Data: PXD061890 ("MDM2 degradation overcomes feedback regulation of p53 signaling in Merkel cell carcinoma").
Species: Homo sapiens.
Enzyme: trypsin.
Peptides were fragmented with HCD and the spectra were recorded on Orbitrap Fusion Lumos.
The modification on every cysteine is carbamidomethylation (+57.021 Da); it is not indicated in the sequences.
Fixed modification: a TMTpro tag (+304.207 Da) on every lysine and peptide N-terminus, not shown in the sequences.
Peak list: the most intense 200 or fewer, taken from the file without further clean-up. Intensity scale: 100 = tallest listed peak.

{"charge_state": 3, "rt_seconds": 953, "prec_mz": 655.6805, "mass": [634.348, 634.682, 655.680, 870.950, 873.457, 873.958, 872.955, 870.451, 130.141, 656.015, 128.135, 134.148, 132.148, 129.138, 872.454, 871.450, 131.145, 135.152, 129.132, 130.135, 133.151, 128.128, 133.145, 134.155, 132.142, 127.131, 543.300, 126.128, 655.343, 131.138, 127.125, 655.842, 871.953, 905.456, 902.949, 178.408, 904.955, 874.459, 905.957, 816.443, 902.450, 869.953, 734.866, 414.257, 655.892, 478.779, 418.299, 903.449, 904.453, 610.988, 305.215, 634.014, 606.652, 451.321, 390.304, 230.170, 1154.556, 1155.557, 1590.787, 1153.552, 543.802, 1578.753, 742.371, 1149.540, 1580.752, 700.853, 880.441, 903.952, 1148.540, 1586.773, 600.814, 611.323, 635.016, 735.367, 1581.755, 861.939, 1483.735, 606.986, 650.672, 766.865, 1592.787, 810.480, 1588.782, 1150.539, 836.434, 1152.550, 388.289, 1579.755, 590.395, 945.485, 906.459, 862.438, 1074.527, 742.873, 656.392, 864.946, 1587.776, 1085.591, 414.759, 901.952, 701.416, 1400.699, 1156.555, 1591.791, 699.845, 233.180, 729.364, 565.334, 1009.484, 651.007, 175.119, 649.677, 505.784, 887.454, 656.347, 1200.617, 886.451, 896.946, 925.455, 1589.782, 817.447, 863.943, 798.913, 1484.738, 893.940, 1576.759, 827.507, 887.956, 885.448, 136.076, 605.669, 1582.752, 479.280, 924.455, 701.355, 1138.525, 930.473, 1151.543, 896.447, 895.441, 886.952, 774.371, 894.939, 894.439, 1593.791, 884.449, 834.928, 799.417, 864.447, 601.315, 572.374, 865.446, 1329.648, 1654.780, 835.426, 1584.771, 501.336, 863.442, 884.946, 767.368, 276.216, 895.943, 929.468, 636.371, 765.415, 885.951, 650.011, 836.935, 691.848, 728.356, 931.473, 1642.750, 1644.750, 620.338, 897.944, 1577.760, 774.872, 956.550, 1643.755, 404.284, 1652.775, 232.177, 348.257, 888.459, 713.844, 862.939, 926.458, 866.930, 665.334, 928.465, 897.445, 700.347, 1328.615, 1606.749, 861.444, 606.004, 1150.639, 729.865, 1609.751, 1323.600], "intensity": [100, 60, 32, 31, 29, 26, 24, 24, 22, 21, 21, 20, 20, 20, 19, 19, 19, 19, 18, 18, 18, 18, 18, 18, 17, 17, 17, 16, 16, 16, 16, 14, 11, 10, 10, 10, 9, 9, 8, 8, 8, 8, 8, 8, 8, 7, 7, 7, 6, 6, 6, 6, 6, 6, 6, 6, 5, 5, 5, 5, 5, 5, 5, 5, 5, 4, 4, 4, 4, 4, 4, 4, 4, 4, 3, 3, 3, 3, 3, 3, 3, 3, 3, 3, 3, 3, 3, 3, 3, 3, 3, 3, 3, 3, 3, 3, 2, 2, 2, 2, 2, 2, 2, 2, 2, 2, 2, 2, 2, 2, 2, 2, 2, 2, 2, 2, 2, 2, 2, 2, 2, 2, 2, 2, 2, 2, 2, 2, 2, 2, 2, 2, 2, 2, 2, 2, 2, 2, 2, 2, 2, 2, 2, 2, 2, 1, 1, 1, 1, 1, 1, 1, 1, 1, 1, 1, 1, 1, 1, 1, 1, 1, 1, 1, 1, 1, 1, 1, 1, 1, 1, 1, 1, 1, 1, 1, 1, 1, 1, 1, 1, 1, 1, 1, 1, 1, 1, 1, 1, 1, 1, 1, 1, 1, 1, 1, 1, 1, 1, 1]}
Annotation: y1 +K at 451.321 | y4 +GYR at 827.507 | y4++ at 414.257 | y5 +E at 956.550 | y5++ at 478.779 | y6 +E at 1085.591 | y6++ at 543.300 | y7 +D at 1200.617 | y7++ at 600.814 | y8++ +E at 665.334 | y9 +A at 1400.699 | y9++ at 700.853 | y10++ +M[Oxidation] at 774.371 | b1 +L at 418.299 | b2 +M[Oxidation] at 565.334 | b3 +A at 636.371 | b4 +E at 765.415 | b5 +D at 880.441 | b6 +E at 1009.484 | b7 +E at 1138.525 | y2-NH3 at 590.395 | y4-NH3 at 810.480 | y9-H2O++ at 691.848 | y10-CH4SO at 1483.735 | y10-CH4SO++ at 742.371 | b2-CH4SO at 501.336 | b3-CH4SO at 572.374 | b4-CH4SO at 701.416 | b5-CH4SO at 816.443 | b6-CH4SO at 945.485 | b7-CH4SO at 1074.527 | a1 at 390.304 | p-CH4SO+++ at 634.348 | p-H2O+++ at 649.677 | p+++ at 655.680 | imm. Y at 136.076 | tag ion at 305.215 | reporter ion at 126.128 | reporter ion at 127.125 | reporter ion at 127.131 | reporter ion at 128.128 | reporter ion at 128.135 | reporter ion at 129.132 | reporter ion at 129.138 | reporter ion at 130.135 | reporter ion at 130.141 | reporter ion at 131.138 | reporter ion at 131.145 | reporter ion at 132.142 | reporter ion at 132.148 | reporter ion at 133.145 | reporter ion at 133.151 | reporter ion at 134.148 | reporter ion at 134.155 | reporter ion at 135.152 | y4++ M+1 at 414.759 | y5++ M+1 at 479.280 | y6++ M+1 at 543.802 | y7++ M+1 at 601.315 | p-CH4SO+++ M+1 at 634.682 | p-CH4SO+++ M+2 at 635.016 | p-H2O+++ M+1 at 650.011 | p+++ M+1 at 656.015 | p+++ M+2 at 656.347 | y9++ M+1 at 701.355 | y10-CH4SO++ M+1 at 742.873 | y10++ M+1 at 774.872 | b5-CH4SO M+1 at 817.447 | y10-CH4SO M+1 at 1484.738
Putative peptide: LM[Oxidation]AEDEEGYRK (confident, 99%)
Mods: oxidation on M2
Calculated mass: 1964.0170 Da
Mass error: +1.3 ppm
Matched intensity: 56%
Bond coverage: 8 of 10